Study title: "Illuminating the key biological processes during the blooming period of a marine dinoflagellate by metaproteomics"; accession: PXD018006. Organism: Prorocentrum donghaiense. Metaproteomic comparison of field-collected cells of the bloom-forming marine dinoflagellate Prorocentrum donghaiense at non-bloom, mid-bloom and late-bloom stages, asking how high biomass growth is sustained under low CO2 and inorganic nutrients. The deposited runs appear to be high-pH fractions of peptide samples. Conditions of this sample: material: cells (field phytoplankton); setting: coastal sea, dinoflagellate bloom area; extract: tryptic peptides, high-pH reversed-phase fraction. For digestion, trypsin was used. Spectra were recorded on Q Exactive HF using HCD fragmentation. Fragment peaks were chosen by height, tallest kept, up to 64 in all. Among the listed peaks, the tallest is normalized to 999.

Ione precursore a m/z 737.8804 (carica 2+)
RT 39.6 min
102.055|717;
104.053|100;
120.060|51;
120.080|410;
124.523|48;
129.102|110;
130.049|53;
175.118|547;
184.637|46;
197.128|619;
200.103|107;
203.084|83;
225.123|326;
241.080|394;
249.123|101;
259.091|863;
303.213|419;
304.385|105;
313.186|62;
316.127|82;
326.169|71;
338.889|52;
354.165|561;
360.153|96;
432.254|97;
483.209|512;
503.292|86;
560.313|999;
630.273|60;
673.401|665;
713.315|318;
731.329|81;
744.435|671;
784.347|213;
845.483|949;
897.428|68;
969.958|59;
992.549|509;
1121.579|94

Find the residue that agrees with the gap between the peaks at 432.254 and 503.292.
The spacing of 71.038 matches alanine (A), whose residue mass is 71.037.

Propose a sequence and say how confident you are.
[Gln->pyro-Glu]-QIEEFTALGAEKR, 99%

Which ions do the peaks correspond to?
m/z 175.12: y1
m/z 303.21: y2
m/z 432.25: y3
m/z 503.29: y4
m/z 560.31: y5
m/z 673.40: y6
m/z 744.44: y7
m/z 845.48: y8
m/z 992.55: y9
m/z 225.12: b2
m/z 354.17: b3
m/z 483.21: b4
m/z 630.27: b5
m/z 731.33: b6
m/z 713.32: b6-H2O
m/z 784.35: b7-H2O
m/z 897.43: b8-H2O
m/z 197.13: a2
m/z 326.17: a3
m/z 241.08: int. EE-H2O
m/z 249.12: int. FT
m/z 259.09: int. EE
m/z 313.19: int. ALGA
m/z 102.06: imm. E
m/z 120.08: imm. F